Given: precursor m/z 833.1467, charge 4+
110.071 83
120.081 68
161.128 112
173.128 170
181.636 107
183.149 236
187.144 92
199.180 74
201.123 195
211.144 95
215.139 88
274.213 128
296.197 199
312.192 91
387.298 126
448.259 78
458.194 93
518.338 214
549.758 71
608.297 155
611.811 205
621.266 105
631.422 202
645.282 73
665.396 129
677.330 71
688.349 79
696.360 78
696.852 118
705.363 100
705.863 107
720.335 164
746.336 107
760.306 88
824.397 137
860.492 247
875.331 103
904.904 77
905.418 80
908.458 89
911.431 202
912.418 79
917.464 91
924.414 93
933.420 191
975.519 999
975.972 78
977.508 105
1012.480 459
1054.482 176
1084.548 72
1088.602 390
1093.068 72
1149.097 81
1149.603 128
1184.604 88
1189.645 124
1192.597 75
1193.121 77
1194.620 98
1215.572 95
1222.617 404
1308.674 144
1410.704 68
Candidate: RGGGAMDDDKLVFETTDGIEPITSFNDMGIK (90%)
Mods: none | Precursor mass error: -0.4 ppm | Observed mass: 3328.558 Da | Stretches of unproven order: R1-D7, K10-V12, F13-D17, I19-E20, P21-I22, N26-D27, M28-K31
Ions assigned: imm F at 120.081, int. PIT at 312.192, y4 at 448.259, b11-H2O^2 at 549.758, b12^2 at 608.297, y11^2 at 611.811, b7 at 645.282, y6 at 677.330, b8 at 760.306, y7 at 824.397, b9 at 875.331, b17^2 at 904.904, y8 at 911.431, b18-H2O^2 at 924.414, b18^2 at 933.420, y9 at 1012.480, b20^2 at 1054.482, b12 at 1215.572, y11 at 1222.617

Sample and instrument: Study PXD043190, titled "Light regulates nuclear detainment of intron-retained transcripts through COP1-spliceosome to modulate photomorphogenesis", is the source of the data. Organism: Arabidopsis thaliana. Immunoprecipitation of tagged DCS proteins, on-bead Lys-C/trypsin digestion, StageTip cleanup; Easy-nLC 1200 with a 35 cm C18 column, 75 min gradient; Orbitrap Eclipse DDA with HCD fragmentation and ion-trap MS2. Sample conditions: genotype: DCS3 overexpression (HA tag); treatment: immunoprecipitation bait DCS3 (HA tag). Protease: trypsin. The fragmentation method was HCD.